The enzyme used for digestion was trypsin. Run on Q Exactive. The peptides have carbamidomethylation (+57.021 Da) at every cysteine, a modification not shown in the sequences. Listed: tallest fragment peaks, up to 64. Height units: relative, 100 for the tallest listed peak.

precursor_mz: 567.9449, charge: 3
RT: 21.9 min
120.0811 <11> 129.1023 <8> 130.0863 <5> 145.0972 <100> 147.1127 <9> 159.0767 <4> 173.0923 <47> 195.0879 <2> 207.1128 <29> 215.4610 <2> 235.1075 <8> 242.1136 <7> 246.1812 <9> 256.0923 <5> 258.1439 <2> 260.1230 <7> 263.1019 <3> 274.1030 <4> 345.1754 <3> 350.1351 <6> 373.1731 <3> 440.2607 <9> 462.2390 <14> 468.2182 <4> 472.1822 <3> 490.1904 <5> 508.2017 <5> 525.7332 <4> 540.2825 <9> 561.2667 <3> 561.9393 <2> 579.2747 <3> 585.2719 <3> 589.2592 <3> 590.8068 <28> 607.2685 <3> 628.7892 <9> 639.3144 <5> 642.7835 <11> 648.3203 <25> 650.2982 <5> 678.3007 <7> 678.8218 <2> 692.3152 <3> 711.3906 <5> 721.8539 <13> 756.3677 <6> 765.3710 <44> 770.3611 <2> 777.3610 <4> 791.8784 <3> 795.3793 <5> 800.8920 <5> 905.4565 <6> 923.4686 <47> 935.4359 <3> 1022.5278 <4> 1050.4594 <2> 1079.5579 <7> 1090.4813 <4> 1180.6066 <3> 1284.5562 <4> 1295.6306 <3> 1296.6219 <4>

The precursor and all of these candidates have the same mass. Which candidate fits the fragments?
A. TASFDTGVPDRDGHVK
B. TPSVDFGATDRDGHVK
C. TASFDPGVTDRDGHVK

A: TASFDTGVPDRDGHVK. Count the b and y ions that match: 18 for A, 5 for B and 13 for C.

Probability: 99%
Explained peaks: imm. F = 120.0811 | y1-H2O = 129.1023 | y1-NH3 = 130.0863 | a2 = 145.0972 | y1 = 147.1127 | int. AS = 159.0767 | b2 = 173.0923 | int. GH = 195.0879 | int. SF-CO = 207.1128 | int. SF = 235.1075 | b3-H2O = 242.1136 | y2 = 246.1812 | int. DTG-H2O = 256.0923 | int. TGV = 258.1439 | b3 = 260.1230 | int. FD = 263.1019 | int. DTG = 274.1030 | int. SFD = 350.1351 | int. DTGV = 373.1731 | y4 = 440.2607 | y8^2+ = 462.2390 | y10^2+ = 540.2825 | prec-H2O^3+ = 561.9393 | y11^2+ = 590.8068 | y12-H2O^2+ = 639.3144 | y12^2+ = 648.3203 | y6 = 711.3906 | y13^2+ = 721.8539 | y14-H2O^2+ = 756.3677 | y14^2+ = 765.3710 | y15-H2O^2+ = 791.8784 | y15^2+ = 800.8920 | y8-H2O = 905.4565 | y8 = 923.4686 | y9 = 1022.5278 | y10 = 1079.5579 | y11 = 1180.6066 | y12 = 1295.6306